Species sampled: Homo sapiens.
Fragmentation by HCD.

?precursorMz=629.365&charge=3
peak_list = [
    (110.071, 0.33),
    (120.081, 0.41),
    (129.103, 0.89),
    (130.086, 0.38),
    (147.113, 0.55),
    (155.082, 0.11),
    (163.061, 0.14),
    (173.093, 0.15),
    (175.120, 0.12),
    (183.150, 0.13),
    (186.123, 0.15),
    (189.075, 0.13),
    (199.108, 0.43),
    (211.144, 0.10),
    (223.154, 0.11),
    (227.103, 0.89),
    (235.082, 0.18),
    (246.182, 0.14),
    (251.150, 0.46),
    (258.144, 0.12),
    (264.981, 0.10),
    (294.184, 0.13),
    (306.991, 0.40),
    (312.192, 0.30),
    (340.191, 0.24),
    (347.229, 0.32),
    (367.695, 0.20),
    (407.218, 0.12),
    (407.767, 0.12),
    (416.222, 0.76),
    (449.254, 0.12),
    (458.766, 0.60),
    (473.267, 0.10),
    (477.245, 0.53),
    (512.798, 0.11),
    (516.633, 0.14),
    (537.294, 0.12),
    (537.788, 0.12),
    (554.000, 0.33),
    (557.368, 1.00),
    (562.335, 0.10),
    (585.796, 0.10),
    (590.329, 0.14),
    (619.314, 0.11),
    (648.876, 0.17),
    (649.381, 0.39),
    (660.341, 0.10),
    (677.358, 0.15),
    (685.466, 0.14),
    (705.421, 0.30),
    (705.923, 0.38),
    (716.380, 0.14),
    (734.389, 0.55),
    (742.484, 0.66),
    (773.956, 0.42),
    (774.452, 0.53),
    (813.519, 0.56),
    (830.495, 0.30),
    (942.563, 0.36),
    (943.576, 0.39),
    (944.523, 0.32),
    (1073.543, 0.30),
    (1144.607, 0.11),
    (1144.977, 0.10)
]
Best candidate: PEIHLSGPLEAGKPITVK
Estimated probability: 99%
Other candidates: none close
Theoretical neutral mass: 1885.0673 Da; Matched intensity: 76%; Backbone bonds with an ion: 15 of 17; Source protein: Vascular cell adhesion protein 1 (VCAM1, P19320); Organism: Homo sapiens; Residues the ladder does not order: P1-E2, P14-I15
Fragment matches:
m/z 147.113: y1
m/z 246.182: y2
m/z 347.229: y3
m/z 557.368: y5
m/z 685.466: y6
m/z 742.484: y7
m/z 813.519: y8
m/z 942.563: y9
m/z 648.876: y13++
m/z 705.421: y14++
m/z 773.956: y15++
m/z 830.495: y16++
m/z 554.000: y16+++
m/z 227.103: b2
m/z 340.191: b3
m/z 477.245: b4
m/z 590.329: b5
m/z 677.358: b6
m/z 734.389: b7
m/z 367.695: b7++
m/z 416.222: b8++
m/z 944.523: b9
m/z 537.294: b10++
m/z 1144.607: b11
m/z 129.103: y1-H2O
m/z 130.086: y1-NH3
m/z 716.380: b7-H2O
m/z 407.218: b8-H2O++
m/z 199.108: a2
m/z 312.192: a3
m/z 449.254: a4
m/z 562.335: a5
m/z 155.082: GP internal
m/z 183.150: PL-CO internal
m/z 186.123: GK internal
m/z 211.144: PL internal
m/z 223.154: IH-CO internal
m/z 251.150: IH internal
m/z 258.144: LSG internal
m/z 110.071: imm. H
m/z 705.923: y14++ M+1
m/z 774.452: y15++ M+1